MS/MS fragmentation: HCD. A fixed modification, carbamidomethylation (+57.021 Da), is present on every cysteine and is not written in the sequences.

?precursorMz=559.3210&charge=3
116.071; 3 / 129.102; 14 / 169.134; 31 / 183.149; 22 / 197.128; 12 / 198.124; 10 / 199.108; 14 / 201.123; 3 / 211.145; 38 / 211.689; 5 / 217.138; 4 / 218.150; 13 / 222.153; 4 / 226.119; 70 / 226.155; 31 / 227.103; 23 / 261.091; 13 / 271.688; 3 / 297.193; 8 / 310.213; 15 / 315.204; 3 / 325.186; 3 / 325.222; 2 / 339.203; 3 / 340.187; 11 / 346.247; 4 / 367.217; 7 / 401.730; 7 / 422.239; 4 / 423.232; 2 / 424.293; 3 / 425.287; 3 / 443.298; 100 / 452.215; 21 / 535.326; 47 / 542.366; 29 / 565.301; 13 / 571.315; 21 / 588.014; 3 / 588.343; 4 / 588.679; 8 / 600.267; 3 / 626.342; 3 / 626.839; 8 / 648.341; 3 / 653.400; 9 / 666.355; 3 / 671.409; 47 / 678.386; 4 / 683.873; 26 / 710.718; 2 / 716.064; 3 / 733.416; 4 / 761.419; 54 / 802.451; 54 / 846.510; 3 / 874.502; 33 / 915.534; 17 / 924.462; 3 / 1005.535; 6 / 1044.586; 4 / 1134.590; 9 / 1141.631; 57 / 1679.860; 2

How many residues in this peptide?
15 residues long.

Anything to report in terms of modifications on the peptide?
No, there is none to report.

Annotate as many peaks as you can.
218.15 y(2)+ +AK; 346.25 y(3)+ +K; 443.30 y(4)+ +P; 222.15 y(4)++; 542.37 y(5)+ +V; 271.69 y(5)++; 671.41 y(6)+ +E; 802.45 y(7)+ +M; 401.73 y(7)++; 915.53 y(8)+ +I; 1044.59 y(9)+ +E; 1141.63 y(10)+ +P; 571.32 y(10)++; 683.87 y(12)++ +PQ; 733.42 y(13)++ +V; 211.15 b(2)+ +LP; 310.21 b(3)+ +V; 535.33 b(5)+ +PQ; 761.42 b(7)+ +PE; 874.50 b(8)+ +I; 1005.54 b(9)+ +M; 1134.59 b(10)+ +E; 129.10 y(1)-H2O+; 201.12 y(2)-NH3+; 425.29 y(4)-H2O+; 653.40 y(6)-H2O+; 626.34 y(11)-H2O++; 626.84 y(11)-NH3++; 183.15 a(2)+; 846.51 a(8)+; 169.13 internal-PV-CO; 197.13 internal-PV; 198.12 internal-PQ-CO; 199.11 internal-PE-CO; 226.12 internal-PQ; 226.16 internal-PK; 227.10 internal-PE; 261.09 internal-ME; 297.19 internal-PKA; 325.19 internal-VPQ; 325.22 internal-VPK; 340.19 internal-PEI; 422.24 internal-PVPQ; 452.22 internal-PQPE; 565.30 internal-PQPEI; 600.27 internal-PEIME; 648.34 internal-PVPQPE

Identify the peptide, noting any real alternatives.
LPVPQPEIMEVPKAK 0.98